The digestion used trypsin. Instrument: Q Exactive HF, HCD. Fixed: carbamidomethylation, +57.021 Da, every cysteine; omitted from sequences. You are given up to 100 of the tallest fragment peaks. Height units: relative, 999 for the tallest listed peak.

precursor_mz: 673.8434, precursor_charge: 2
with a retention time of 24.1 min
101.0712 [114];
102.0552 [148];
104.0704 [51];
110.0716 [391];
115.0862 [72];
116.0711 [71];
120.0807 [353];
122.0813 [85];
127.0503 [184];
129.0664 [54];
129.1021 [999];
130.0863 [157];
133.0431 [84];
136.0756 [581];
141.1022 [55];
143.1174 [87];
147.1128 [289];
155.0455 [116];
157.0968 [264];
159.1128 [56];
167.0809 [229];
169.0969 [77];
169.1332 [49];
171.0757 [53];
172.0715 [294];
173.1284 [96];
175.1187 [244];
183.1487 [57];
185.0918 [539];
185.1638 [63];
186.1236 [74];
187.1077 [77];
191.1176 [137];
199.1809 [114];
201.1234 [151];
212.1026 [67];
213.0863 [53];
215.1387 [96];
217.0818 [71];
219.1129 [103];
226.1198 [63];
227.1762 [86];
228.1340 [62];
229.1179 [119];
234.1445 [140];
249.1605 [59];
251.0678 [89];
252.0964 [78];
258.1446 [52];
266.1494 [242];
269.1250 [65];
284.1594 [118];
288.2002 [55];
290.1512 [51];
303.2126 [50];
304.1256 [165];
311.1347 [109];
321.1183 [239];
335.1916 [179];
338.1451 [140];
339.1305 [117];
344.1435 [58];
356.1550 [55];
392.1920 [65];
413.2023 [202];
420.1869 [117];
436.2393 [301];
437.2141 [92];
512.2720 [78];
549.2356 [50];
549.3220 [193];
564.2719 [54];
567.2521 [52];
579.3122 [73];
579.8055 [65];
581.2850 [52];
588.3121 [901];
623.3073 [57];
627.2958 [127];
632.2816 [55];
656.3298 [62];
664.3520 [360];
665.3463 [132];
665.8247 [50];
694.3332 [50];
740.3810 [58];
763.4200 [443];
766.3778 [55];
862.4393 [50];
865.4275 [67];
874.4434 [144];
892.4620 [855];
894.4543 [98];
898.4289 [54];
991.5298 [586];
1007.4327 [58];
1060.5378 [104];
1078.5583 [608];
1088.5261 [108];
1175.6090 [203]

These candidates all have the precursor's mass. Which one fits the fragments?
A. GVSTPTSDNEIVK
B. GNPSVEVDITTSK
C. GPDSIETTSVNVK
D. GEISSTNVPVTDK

Final answer: B, GNPSVEVDITTSK. Looking at matched b and y ions, we get 2 for A, 15 for B, 1 for C and 1 for D.

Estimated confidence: very strong
Assignments: y1 = 147.11 | y2 = 234.14 | y3 = 335.19 | y4 = 436.24 | y5 = 549.32 | y6 = 664.35 | y7 = 763.42 | y8 = 892.46 | y9 = 991.53 | y10 = 1078.56 | y11 = 1175.61 | y11++ = 588.31 | b2 = 172.07 | b3 = 269.13 | b4 = 356.16 | y1-H2O = 129.10 | y1-NH3 = 130.09 | y8-H2O = 874.44 | y11-H2O++ = 579.31 | b2-NH3 = 155.05 | b3-NH3 = 252.10 | b4-H2O = 338.15 | b4-NH3 = 339.13 | b5-H2O = 437.21 | internal PS-CO = 157.10 | internal SV-CO = 159.11 | internal PS-H2O = 167.08 | internal SV-H2O = 169.10 | internal PS = 185.09 | internal SV = 187.11 | internal VE-CO = 201.12 | internal NP = 212.10 | internal IT = 215.14 | internal VE = 229.12 | internal PSV-H2O = 266.15 | internal PSV = 284.16 | internal EVD = 344.14 | internal PSVE = 413.20 | internal PSVEV = 512.27 | internal PSVEVD = 627.30 | immonium E = 102.06